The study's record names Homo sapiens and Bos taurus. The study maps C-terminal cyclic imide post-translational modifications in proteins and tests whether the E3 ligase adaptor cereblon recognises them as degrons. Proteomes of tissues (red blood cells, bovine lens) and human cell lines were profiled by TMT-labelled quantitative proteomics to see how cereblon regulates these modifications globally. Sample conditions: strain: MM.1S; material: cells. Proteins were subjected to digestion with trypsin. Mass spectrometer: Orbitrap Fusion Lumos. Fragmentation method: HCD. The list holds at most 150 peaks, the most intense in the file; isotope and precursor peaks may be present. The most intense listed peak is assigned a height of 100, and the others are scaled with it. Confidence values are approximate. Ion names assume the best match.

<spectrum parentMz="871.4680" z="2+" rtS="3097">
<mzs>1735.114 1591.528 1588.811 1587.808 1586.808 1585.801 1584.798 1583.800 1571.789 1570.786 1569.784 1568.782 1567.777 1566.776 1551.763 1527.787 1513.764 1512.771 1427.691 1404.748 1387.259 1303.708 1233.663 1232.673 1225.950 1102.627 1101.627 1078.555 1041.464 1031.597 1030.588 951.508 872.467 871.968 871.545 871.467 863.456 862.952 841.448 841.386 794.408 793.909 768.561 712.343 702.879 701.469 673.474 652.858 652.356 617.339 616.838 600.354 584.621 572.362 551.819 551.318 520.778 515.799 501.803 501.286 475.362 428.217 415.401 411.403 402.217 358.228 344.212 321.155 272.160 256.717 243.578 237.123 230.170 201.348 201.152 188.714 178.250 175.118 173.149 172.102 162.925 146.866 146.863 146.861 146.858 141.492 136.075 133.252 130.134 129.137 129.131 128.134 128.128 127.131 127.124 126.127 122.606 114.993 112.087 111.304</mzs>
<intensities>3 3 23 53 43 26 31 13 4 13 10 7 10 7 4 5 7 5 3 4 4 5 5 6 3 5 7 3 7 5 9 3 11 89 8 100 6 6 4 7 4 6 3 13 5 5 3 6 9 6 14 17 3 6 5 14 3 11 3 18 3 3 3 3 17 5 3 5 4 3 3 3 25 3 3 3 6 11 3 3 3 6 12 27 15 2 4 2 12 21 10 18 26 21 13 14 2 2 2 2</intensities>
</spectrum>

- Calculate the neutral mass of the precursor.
  1740.921 Da, which is the difference m/z − 1.00728 multiplied by 2.

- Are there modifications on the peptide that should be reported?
  Reportable modification: yes; a TMT 6/10/11-plex tag on the N-terminus and a TMT 6/10/11-plex tag on K2.

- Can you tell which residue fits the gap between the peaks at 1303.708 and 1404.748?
  The peaks are 101.040 apart, matching threonine (T) with residue mass 101.048.

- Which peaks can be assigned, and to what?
  y1 +R at 175.12, y5++ at 321.16, y6 +A at 712.34, y7 +E at 841.39, y9 +AE at 1041.46, b1 +[TMT6plex]-N at 344.21, b2 +K[TMT6plex] at 701.47, b5 +AEE at 1030.59, b5++ at 515.80, b6 +A at 1101.63, b6++ at 551.32, b7 +M at 1232.67, b7++ at 616.84, b8 +A at 1303.71, b8++ at 652.36, b9 +T at 1404.75, b9++ at 702.88, a2 at 673.47, precursor-NH3++ at 862.95, precursor++ at 871.47, imm. R-NH3 at 112.09, imm. Y at 136.08, whole tag at 230.17, reporter ion at 126.13, reporter ion at 127.12, reporter ion at 127.13, reporter ion at 128.13, reporter ion at 128.13, reporter ion at 129.13, reporter ion at 129.14, reporter ion at 130.13, b6++ isotope at 551.82, b7++ isotope at 617.34, b8++ isotope at 652.86, precursor-NH3++ isotope at 863.46, precursor++ isotope at 871.97, precursor++ 2nd isotope at 872.47, b5 isotope at 1031.60, b6 isotope at 1102.63, b7 isotope at 1233.66

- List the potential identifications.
  #1 [TMT6plex]-NK[TMT6plex]AEEAMATYR (99%)

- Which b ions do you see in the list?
  b1, b2, b5, b6, b7, b8 and b9.

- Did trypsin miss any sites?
  1 (after K2).

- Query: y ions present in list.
  y1, y5, y6, y7 and y9.

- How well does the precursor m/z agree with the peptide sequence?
  The mass error is -1.1 ppm, as the calculated m/z is 871.4690.